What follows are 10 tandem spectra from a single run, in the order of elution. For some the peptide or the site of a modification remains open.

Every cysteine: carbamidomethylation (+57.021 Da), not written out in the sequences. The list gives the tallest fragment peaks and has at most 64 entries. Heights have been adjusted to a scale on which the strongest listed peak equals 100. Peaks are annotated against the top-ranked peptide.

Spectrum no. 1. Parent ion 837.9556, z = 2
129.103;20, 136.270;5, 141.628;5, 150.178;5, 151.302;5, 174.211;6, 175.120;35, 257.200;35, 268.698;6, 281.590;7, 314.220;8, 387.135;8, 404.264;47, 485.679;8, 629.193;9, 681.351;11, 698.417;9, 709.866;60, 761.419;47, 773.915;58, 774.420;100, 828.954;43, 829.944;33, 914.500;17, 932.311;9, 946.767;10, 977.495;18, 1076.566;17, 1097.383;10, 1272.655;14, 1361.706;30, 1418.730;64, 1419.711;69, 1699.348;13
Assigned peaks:
175.120: y1
257.200: b2
314.220: b3
404.264: y3
681.351: y12++
698.417: b7
709.866: y13++
761.419: y6
773.915: y14++
774.420: y14++ isotope
828.954: precursor-H2O++
914.500: b9
977.495: y8
1076.566: y9
1361.706: y12
1418.730: y13
Best candidate: KKGPSTVTDLEDTKR
Chance of being right: 0.99
Calculated mass: 1673.8948 Da
From protein: AP-2 complex subunit alpha-2 (AP2A2, O94973)

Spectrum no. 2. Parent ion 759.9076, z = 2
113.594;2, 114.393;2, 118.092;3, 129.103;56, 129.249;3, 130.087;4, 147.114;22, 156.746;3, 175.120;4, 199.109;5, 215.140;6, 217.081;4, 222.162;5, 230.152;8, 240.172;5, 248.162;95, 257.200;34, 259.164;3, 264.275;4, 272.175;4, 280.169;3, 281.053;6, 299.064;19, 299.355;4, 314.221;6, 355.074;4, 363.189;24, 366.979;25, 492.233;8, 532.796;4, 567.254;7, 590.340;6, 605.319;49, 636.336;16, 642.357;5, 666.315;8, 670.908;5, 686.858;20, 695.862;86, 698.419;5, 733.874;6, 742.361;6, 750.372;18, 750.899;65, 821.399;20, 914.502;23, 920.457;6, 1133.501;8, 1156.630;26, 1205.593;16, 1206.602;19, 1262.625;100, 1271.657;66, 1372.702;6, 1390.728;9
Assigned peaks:
129.103: y1-H2O
130.087: y1-NH3
147.114: y1
217.081: internal TD
230.152: y2-H2O
240.172: b2-NH3
248.162: y2
257.200: b2
314.221: b3
363.189: y3
492.233: y4
605.319: y5
636.336: b12++
686.858: b13++
695.862: y13++
698.419: b7
750.899: precursor-H2O++
821.399: y7
914.502: b9
920.457: y8
1156.630: b11
1205.593: y11
1206.602: y11 isotope
1262.625: y12
1271.657: b12
1372.702: b13
1390.728: y13
Best candidate: KKGPSTVTDLEDTK
Chance of being right: 0.99
Calculated mass: 1517.7937 Da
From protein: AP-2 complex subunit alpha-2 (AP2A2, O94973)

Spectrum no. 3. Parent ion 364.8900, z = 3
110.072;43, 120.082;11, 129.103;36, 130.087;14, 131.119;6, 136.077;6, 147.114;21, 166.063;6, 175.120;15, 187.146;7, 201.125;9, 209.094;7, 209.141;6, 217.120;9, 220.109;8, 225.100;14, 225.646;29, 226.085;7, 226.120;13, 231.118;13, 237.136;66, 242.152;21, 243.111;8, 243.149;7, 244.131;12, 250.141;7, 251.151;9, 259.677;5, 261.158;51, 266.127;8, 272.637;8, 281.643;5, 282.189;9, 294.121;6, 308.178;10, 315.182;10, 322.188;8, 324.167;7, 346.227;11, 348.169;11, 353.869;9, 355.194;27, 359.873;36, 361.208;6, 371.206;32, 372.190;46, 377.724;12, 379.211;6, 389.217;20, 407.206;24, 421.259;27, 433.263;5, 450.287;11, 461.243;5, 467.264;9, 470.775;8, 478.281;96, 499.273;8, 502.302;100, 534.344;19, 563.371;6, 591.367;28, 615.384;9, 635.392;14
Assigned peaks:
110.072: immonium H
129.103: y1-H2O
130.087: y1-NH3
147.114: y1
209.141: a2
237.136: b2
242.152: internal QL
243.111: internal QN
243.149: y2-H2O
244.131: y2-NH3
261.158: y2
266.127: internal HQ
348.169: b3-NH3
371.206: y3-H2O
372.190: y3-NH3
379.211: internal HQL
389.217: y3
450.287: a4
478.281: b4
502.302: y4
563.371: a5
591.367: b5
615.384: y5
Best candidate: VHQLLLQNK
Chance of being right: 0.99
Calculated mass: 1091.6451 Da
From protein: Carboxyl-terminal PDZ ligand of neuronal nitric oxide synthase protein (NOS1AP, O75052)

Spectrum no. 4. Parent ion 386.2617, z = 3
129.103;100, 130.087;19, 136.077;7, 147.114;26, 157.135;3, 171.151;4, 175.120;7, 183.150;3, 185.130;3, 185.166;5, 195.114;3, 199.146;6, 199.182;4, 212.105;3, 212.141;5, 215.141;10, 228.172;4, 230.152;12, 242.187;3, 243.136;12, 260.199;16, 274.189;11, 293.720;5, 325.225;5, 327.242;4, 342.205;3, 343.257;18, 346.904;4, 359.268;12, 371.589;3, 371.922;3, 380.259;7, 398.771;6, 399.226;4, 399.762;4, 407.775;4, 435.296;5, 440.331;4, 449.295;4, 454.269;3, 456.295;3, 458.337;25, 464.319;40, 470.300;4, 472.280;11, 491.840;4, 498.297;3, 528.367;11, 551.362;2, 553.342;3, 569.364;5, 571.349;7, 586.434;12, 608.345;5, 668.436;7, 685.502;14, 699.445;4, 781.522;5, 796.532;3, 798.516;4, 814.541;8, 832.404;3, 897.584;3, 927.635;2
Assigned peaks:
129.103: y1-H2O
130.087: y1-NH3
147.114: y1
171.151: internal VV-CO
199.146: internal VV
212.141: b2-H2O
215.141: internal LE-CO
228.172: internal VK
230.152: b2
242.187: y2-H2O
243.136: internal LE
260.199: y2
293.720: y5++
325.225: b3-H2O
327.242: internal VKV
342.205: internal LEV
343.257: y6++
359.268: y3
380.259: precursor-H2O+++
398.771: y7-H2O++
399.762: b7++
407.775: y7++
449.295: b8++
454.269: b4-H2O
458.337: y4
464.319: y8++
470.300: internal KLEV
472.280: b4
528.367: y9++
553.342: b5-H2O
571.349: b5
586.434: y5
685.502: y6
699.445: b6
796.532: y7-H2O
798.516: b7
814.541: y7
897.584: b8
927.635: y8
Best candidate: TKLEVKVVIK
Chance of being right: 0.99
Calculated mass: 1155.7591 Da
From protein: AP-2 complex subunit mu (AP2M1, Q96CW1)

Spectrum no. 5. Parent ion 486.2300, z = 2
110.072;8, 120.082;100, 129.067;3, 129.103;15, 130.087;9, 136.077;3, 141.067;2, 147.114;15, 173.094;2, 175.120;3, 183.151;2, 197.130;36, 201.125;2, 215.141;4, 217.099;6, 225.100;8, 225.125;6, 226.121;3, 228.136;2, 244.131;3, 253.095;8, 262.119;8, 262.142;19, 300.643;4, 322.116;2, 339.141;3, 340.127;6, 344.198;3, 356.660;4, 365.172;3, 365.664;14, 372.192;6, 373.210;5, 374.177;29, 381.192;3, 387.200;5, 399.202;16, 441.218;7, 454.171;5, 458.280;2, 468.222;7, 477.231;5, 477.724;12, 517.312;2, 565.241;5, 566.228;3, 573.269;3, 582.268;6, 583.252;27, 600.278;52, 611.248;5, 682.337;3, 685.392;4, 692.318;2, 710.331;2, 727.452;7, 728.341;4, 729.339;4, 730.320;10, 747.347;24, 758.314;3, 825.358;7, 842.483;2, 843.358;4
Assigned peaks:
110.072: immonium H
120.082: immonium F
129.103: y1-H2O
130.087: y1-NH3
147.114: y1
197.130: a2
225.100: internal SH
225.125: b2
244.131: y2-H2O
253.095: internal HD
262.119: internal FN
262.142: y2
300.643: y5++
322.116: internal SHD-H2O
339.141: internal NSH
340.127: internal SHD
344.198: a3
365.172: y6-H2O++
365.664: y6-NH3++
372.192: b3
374.177: y6++
381.192: y3-H2O
399.202: y3
454.171: internal NSHD
468.222: y4-H2O
477.231: precursor-H2O++
477.724: precursor-NH3++
573.269: b5
582.268: y5-H2O
583.252: y5-NH3
600.278: y5
682.337: a6
692.318: b6-H2O
710.331: b6
729.339: y6-H2O
730.320: y6-NH3
747.347: y6
825.358: b7
Best candidate: [-17.0265]-QLFNSHDK
Chance of being right: 0.90
Calculated mass: 970.4508 Da
From protein: Intersectin-1 (ITSN1, Q15811)

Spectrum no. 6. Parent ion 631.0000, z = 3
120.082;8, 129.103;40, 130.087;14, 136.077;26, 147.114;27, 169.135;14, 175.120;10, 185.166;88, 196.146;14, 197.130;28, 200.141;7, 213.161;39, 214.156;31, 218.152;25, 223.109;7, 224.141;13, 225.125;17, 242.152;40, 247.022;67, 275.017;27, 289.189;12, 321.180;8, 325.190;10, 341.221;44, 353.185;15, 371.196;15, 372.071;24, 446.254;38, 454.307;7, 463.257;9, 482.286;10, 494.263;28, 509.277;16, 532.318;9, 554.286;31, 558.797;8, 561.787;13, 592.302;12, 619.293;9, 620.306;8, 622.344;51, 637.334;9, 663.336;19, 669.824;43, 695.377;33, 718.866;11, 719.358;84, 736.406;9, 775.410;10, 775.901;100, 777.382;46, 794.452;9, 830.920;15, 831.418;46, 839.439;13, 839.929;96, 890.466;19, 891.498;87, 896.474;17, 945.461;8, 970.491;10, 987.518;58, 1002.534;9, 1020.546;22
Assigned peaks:
129.103: y1-H2O
130.087: y1-NH3
136.077: immonium Y
147.114: y1
185.166: a2
200.141: y2-H2O
213.161: b2
214.156: internal LQ-CO
218.152: y2
242.152: internal LQ
289.189: y3
341.221: b3
454.307: b4
509.277: y5
561.787: y10++
619.293: y11++
620.306: y6-NH3
637.334: y6
669.824: y12++
719.358: y13++
736.406: y7
775.901: y14++
830.920: y15-H2O++
831.418: y15-NH3++
839.929: y15++
896.474: y16++
Best candidate: VLQIVTN[+0.9840]RDDVQGYAAK
Chance of being right: 0.90
Calculated mass: 1889.9847 Da
From protein: AP-2 complex subunit alpha-1 (AP2A1, O95782)

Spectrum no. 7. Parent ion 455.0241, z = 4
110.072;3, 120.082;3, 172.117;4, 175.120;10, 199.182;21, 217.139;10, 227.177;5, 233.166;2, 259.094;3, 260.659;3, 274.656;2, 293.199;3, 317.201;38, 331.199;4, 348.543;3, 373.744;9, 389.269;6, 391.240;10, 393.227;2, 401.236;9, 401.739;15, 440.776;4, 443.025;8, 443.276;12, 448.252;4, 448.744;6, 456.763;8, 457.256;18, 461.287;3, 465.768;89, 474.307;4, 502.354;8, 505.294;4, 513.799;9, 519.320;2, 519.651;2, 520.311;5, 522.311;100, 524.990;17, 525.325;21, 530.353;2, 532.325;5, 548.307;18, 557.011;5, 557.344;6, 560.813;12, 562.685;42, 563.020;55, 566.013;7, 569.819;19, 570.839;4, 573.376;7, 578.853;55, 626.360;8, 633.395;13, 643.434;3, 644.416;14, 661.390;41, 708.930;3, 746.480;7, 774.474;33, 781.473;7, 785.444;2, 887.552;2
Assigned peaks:
120.082: immonium F
175.120: y1
199.182: internal IL-CO
217.139: a2
227.177: internal IL
274.656: b4++
331.199: b5++
348.543: y9+++
393.227: y7-NH3++
401.236: b3
401.739: y7++
443.276: y4-H2O
456.763: y8-H2O++
457.256: y8-NH3++
461.287: y4
465.768: y8++
513.799: y9-NH3++
520.311: a4
522.311: y9++
524.990: y13+++
525.325: y13+++ isotope
532.325: y5
548.307: b4
562.685: y14+++
563.020: y14+++ isotope
578.853: y10++
633.395: a5
661.390: b5
708.930: y12++
746.480: a6
774.474: b6
785.444: y7-NH3
887.552: b7
Best candidate: MIRFILIQNRAGKTR
Chance of being right: 0.99
Calculated mass: 1816.0618 Da
From protein: AP-2 complex subunit sigma (AP2S1, P53680)

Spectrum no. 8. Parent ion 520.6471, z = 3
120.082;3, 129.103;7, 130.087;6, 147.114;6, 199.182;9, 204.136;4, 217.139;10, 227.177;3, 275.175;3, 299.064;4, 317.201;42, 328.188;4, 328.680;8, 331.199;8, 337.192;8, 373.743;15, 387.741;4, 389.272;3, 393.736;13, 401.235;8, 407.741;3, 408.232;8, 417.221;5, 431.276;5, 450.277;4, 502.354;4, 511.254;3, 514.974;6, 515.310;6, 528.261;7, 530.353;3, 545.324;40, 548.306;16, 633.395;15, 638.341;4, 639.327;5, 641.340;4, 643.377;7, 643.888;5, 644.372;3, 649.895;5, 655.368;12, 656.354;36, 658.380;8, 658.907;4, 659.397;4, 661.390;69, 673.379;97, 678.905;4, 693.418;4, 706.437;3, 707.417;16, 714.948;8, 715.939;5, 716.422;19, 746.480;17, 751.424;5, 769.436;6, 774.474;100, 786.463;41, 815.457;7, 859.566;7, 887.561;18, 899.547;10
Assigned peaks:
120.082: immonium F
129.103: y1-H2O
130.087: y1-NH3
147.114: y1
199.182: internal IL-CO
204.136: y2
217.139: a2
227.177: internal IL
275.175: y3
328.680: y6-NH3++
331.199: b5++
337.192: y6++
387.741: b6++
393.736: y7++
401.235: b3
431.276: y4
450.277: y8++
514.974: precursor-NH3+++
515.310: precursor-NH3+++ isotope
530.353: internal IRFI
545.324: y5
548.306: b4
633.395: a5
649.895: y11-NH3++
656.354: y6-NH3
661.390: b5
673.379: y6
678.905: b11++
706.437: y12-NH3++
707.417: b12++
714.948: y12++
746.480: a6
769.436: y7-NH3
774.474: b6
786.463: y7
859.566: a7
887.561: b7
899.547: y8
Best candidate: MIRFILIQNRAGK
Chance of being right: 0.99
Calculated mass: 1558.9130 Da
From protein: AP-2 complex subunit sigma (AP2S1, P53680)

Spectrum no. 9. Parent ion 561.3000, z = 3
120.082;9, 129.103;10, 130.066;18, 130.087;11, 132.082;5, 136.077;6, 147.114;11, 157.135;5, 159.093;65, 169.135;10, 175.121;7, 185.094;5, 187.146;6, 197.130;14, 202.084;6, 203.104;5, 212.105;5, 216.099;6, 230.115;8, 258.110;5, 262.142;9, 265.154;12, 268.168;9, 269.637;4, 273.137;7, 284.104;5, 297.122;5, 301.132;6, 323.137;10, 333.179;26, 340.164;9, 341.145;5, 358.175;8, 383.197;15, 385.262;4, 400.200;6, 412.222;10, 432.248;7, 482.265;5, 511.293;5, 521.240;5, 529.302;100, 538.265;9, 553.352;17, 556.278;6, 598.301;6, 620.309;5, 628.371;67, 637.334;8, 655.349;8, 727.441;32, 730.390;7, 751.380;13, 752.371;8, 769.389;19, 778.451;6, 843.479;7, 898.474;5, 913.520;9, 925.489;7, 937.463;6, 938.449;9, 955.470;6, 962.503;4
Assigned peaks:
129.103: y1-H2O
130.087: y1-NH3
147.114: y1
159.093: immonium W
169.135: internal VP-CO
197.130: internal VP
212.105: b2-H2O
230.115: b2
262.142: y2
265.154: y5++
268.168: internal PVA
273.137: internal NW-CO
301.132: internal NW
333.179: y3
340.164: b3-H2O
341.145: b3-NH3
358.175: b3
383.197: internal PVAD
400.200: internal VNW
412.222: internal PTVN
432.248: y4
511.293: y5-H2O
529.302: y5
538.265: b5-H2O
556.278: b5
598.301: internal PTVNW
628.371: y6
637.334: b6-H2O
655.349: b6
727.441: y7
751.380: b7-H2O
769.389: b7
913.520: y8
937.463: b8-H2O
938.449: b8-NH3
955.470: b8
Best candidate: QTQPTVNWVVPVADK
Chance of being right: 0.90
Calculated mass: 1680.8835 Da
From protein: Epidermal growth factor receptor substrate 15-like 1 (EPS15L1, Q9UBC2)

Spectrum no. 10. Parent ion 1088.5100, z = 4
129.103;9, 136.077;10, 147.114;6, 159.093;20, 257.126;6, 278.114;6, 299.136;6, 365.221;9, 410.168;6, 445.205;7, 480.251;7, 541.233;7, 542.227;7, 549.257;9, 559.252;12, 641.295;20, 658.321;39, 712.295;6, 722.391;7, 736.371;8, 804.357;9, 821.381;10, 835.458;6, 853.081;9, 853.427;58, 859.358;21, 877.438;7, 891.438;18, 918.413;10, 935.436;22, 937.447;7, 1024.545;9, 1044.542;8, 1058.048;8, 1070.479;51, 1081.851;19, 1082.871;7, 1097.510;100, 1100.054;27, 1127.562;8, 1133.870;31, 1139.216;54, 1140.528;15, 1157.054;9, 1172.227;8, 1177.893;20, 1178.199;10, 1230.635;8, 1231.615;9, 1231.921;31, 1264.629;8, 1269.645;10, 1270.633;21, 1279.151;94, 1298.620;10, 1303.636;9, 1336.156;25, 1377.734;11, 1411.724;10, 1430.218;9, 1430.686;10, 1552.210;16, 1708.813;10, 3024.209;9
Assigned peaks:
129.103: y1-H2O
136.077: immonium Y
147.114: y1
159.093: immonium W
257.126: internal QQ
278.114: internal YN
299.136: b3-H2O
365.221: y3
445.205: b4
480.251: y4
541.233: b5-H2O
542.227: b5-NH3
559.252: b5
641.295: b6-NH3
658.321: b6
722.391: y6
804.357: b7-NH3
821.381: b7
835.458: y7
853.081: y22+++
918.413: b8-NH3
935.436: b8
1139.216: y30+++
1157.054: y20++
1264.629: y33+++
1270.633: y22-NH3++
1279.151: y22++
1336.156: y23++
Best candidate: TSQQNVYNPSEGSTWNPFDDDNFSKLTAEELLNKDFAK selected as M+1
Chance of being right: 0.70
Other possibilities: TSQQNVYNPSEGSTWNPFDDDN[+0.9840]FSKLTAEELLNKDFAK (0.10); TSQQNVYNPSEGSTWN[+0.9840]PFDDDNFSKLTAEELLNKDFAK (0.10)
From protein: AP2-associated protein kinase 1 (AAK1, Q2M2I8)

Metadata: Source species: Homo sapiens. The digesting enzyme was trypsin. MS/MS fragmentation: HCD.